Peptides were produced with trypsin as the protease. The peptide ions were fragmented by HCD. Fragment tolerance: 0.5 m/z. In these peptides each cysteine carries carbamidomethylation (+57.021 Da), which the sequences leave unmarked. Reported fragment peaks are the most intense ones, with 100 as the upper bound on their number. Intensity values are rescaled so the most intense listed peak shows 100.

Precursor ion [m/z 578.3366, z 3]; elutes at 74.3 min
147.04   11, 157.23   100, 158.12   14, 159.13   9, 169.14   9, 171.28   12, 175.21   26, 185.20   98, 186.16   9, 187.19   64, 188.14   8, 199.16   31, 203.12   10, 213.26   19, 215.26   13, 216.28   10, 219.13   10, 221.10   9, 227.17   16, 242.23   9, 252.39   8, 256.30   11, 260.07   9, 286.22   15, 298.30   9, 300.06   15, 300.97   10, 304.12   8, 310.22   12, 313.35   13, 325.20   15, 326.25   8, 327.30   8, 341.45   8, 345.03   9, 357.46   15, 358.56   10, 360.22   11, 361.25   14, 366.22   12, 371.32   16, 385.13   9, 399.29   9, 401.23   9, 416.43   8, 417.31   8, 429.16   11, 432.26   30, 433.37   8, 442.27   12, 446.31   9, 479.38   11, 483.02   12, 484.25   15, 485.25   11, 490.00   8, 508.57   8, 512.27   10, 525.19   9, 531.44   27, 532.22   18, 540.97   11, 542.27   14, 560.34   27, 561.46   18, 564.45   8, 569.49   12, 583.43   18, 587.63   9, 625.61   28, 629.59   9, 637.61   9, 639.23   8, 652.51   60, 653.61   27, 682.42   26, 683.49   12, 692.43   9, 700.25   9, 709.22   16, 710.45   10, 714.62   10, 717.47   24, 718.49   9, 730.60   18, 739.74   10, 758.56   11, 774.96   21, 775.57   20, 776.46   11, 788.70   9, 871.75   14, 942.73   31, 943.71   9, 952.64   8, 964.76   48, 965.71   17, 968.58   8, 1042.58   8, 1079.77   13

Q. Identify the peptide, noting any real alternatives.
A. AIADLGIDPSKPAPVLR
Conf.: 99%

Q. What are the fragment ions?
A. a2 or y1-H2O 157.23, y1 175.21, b2 185.20, b3 256.30, b4 371.32, y9 2+ 483.02, y12 2+ or b13 2+ 625.61, y6 652.51, y6 isotope 653.61, y14 2+ 739.74, y15 2+ 774.96, y9 964.76, y9 isotope 965.71, y10 1079.77

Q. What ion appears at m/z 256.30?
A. m/z 256.30 represents b3, namely the first 3 residues (AIA), charge 1+.

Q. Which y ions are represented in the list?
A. y1, y6, y9, y10, y14 and y15.

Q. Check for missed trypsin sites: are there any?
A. Zero missed sites.

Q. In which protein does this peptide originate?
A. Pyruvate dehydrogenase E1 component (DR_0257, Q9RXQ2), residues 917 to 933.